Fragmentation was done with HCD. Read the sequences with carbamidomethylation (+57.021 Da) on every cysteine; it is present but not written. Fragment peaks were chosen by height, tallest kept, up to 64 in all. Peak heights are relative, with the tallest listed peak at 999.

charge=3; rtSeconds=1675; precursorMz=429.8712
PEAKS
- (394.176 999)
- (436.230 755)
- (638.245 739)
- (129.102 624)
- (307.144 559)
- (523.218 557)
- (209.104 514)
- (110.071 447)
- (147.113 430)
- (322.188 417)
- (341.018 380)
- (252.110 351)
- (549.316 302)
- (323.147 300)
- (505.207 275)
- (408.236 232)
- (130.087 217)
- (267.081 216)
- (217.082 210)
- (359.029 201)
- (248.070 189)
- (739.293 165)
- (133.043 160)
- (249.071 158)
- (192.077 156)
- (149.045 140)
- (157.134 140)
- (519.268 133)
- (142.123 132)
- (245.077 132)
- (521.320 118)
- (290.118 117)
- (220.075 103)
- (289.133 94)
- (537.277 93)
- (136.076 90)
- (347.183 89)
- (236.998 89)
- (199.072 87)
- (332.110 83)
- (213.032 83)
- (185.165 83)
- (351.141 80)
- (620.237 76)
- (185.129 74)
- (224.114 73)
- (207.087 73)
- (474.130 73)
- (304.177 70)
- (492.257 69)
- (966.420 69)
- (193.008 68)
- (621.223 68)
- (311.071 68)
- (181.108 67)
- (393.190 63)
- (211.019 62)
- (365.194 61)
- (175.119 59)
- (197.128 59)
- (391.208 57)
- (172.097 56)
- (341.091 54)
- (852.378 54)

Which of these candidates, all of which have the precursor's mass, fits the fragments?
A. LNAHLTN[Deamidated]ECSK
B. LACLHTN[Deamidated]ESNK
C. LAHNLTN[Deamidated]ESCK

Candidate C: LAHNLTN[Deamidated]ESCK.

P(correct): 99%
Fragment matches:
y1	147.113
y2	307.144
y3	394.176
y4	523.218
y5	638.245
y6	739.293
y7	852.378
y8	966.420
b2	185.129
b3	322.188
b4	436.230
b5	549.316
y1-H2O	129.102
y1-NH3	130.087
y2-H2O	289.133
y2-NH3	290.118
y4-H2O	505.207
y5-H2O	620.237
y5-NH3	621.223
b3-H2O	304.177
a2	157.134
a4	408.236
a5	521.320
int. AH-CO	181.108
int. TN[Deamidated]-H2O	199.072
int. AH	209.104
int. TN[Deamidated]	217.082
int. SC-CO	220.075
int. HN-CO	224.114
int. N[Deamidated]E	245.077
int. SC	248.070
int. HN	252.110
int. AHN	323.147
int. N[Deamidated]ES	332.110
int. HNL	365.194
imm(H)	110.071
imm(C(cam))	133.043